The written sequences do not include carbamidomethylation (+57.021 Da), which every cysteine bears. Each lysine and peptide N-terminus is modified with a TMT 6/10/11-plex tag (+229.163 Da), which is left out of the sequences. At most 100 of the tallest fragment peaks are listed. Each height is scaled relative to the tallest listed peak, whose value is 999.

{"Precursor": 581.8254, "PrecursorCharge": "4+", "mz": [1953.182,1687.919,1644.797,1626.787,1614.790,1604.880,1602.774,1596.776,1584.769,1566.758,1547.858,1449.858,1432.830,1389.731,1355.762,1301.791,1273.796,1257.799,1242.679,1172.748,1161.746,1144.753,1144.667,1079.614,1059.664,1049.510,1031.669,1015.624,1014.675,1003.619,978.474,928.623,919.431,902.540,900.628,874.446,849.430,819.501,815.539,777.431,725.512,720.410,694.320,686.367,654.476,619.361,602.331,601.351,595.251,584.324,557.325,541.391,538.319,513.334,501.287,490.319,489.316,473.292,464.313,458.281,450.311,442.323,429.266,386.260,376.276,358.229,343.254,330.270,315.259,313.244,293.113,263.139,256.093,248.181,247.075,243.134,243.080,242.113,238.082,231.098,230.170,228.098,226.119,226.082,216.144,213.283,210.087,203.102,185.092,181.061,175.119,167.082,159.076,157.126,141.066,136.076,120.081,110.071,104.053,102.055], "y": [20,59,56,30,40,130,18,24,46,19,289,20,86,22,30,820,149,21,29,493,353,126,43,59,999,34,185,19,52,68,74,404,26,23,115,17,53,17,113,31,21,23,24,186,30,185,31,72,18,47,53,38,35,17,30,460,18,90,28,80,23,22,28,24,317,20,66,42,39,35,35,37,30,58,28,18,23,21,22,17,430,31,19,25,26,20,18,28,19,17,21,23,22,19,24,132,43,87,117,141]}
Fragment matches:
mz,ion
376.276,y1
490.319,y2
619.361,y3
720.410,y4
777.431,y5
343.254,b1
458.281,b2
815.539,b3
928.623,b4
1059.664,b5
1172.748,b6
1301.791,b7
1432.830,b8
1547.858,b9
1604.880,b10
473.292,y2-NH3
601.351,y3-H2O
602.331,y3-NH3
874.446,y6-H2O
1687.919,b11-H2O
315.259,a1
900.628,a4
1031.669,a5
1144.753,a6
1273.796,a7
141.066,int. GT-H2O
159.076,int. GT
203.102,int. TE-CO
231.098,int. TE
243.134,int. IE
247.075,int. MD
102.055,E immonium
104.053,M immonium
230.170,whole tag
Candidate peptides:
* IDKLMIEMDGTENK	high
Modifications: only the fixed ones
Precursor error: -0.5 ppm
Intensity explained: 70%
Bonds covered: 13 of 13
Organism: Homo sapiens
Precursor neutral mass: 2323.272 Da

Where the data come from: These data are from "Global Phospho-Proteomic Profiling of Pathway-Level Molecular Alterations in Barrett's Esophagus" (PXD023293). Organism(s): Homo sapiens. Recorded for this sample: material: esophageal biopsy; multiplexed: Barrett's esophagus, paired adjacent normal and non-Barrett's control biopsies. Peptides were generated by digestion with trypsin. Acquisition was done on Q Exactive HF-X. Note that fragments of known charge are reported as if singly charged.